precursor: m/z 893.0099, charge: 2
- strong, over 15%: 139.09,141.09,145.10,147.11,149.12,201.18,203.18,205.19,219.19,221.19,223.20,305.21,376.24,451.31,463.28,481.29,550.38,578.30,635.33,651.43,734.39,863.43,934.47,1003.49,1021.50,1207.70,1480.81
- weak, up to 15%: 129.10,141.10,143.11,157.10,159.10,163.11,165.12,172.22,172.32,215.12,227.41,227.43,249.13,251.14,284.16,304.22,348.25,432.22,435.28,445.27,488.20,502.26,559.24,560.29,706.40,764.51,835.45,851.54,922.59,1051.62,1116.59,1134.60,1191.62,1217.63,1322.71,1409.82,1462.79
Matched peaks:
y1	451.31
y2	550.38
y3	651.43
y4	764.51
y5	851.54
y6	922.59
y7	1051.62
y9	1207.70
b1	376.24
b2	463.28
b3	578.30
b4	635.33
b5	734.39
b6	863.43
b7	934.47
b8	1021.50
b9	1134.60
b2-H2O	445.27
b3-H2O	560.29
b8-H2O	1003.49
b9-H2O	1116.59
b10-H2O	1217.63
a1	348.25
a2	435.28
a5	706.40
int. GV-CO	129.10
int. GV	157.10
intact tag	305.21
Peptide call: [iTRAQ8plex]-ASN[Deamidated]GVEASITVK[iTRAQ8plex]
Estimated probability: 99%
Other possibilities: -
Theoretical neutral mass: 1784.0141 Da; Precursor error: -5.0 ppm; Matched intensity: 55%; Measured neutral mass: 1784.005 Da; Residues the ladder does not order: none

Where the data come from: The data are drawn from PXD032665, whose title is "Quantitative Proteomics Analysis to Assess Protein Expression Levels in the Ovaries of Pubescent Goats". Organism: Capra hircus. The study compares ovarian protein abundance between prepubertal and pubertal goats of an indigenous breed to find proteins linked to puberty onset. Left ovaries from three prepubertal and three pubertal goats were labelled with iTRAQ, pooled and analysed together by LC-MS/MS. Experimental condition: strain: Anhui white goat; material: ovary; itraq mix: prepubertal and pubertal ovaries. The peptides come from proteins digested with trypsin. Data acquired on Q Exactive HF.